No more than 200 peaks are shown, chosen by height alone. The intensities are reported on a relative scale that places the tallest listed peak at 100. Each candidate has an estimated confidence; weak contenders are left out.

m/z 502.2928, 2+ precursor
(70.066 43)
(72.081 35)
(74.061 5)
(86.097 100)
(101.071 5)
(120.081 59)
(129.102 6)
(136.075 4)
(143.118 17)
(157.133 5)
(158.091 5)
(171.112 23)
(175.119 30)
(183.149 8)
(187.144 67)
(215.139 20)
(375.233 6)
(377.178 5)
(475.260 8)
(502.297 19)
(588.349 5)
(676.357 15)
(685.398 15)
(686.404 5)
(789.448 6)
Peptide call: TLISVDVTR
Probability correct: 99%
Close rivals: nothing close
Elemental formula: C43H78N12O15 | Theoretical neutral mass: 1002.5710 Da | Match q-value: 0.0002 | Measured neutral mass: 1002.571 Da
Peaks accounted for: 175.119 is y1+ | 375.233 is y3+ | 676.357 is y6+ | 789.448 is y7+ | 215.139 is b2+ | 158.091 is y1-NH3+ | 74.061 is a1+ | 187.144 is a2+ | 72.081 is imm(V) | 86.097 is imm(L/I)

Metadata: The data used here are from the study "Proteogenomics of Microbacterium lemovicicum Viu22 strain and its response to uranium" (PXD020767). Sample origin: Microbacterium sp. LEw-1055. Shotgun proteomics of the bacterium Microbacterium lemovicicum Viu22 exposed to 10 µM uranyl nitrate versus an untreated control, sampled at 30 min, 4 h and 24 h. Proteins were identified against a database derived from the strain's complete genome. Conditions of this sample: strain: Viu22. Digestion: trypsin. The instrument used was Q Exactive HF.